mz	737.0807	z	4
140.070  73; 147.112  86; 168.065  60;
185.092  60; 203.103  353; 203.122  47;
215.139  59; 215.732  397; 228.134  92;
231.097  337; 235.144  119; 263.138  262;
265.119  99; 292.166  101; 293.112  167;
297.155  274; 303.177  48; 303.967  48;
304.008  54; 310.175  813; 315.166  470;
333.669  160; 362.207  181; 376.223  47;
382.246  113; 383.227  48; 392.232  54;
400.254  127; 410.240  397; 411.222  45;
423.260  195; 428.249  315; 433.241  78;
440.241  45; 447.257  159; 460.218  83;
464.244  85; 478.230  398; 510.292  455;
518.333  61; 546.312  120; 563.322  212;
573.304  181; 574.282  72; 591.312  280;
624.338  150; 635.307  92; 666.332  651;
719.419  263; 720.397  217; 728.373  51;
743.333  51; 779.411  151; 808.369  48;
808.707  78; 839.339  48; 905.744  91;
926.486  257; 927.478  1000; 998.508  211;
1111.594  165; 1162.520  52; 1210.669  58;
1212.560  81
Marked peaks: y3 +AGR (303.177) | y4 +H (440.241) | y6 +PE (666.332) | y6^2+ (333.669) | y7 +L (779.411) | y8 +F (926.486) | y20^2+ (1162.520) | y21^3+ +V (808.369) | y23^3+ +YE (905.744) | b2 +TE (231.097) | y11-NH3^2+ (635.307) | a2 (203.103) | y21^3+ 13C (808.707)
Peptide call: TEYEVDSEDRSGQYSC[Carbamidomethyl]IFLPEHAGR, 90%
Modified residues: carbamidomethylation on C16
Molecular formula: C125H185N35O46S
Matched intensity: 20%
Bond coverage: 8 of 24
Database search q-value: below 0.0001
Protein: Basigin (BSG, A0AAA9SSZ2)
Location: 121-145
Species: Bos taurus
Observed mass: 2944.294 Da

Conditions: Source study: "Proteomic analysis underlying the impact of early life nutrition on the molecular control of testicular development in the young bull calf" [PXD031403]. Sample species: Bos taurus. Sample details: material: testes parenchyma. Enzyme: trypsin. Instrument used: Q Exactive. Fragmentation used: HCD.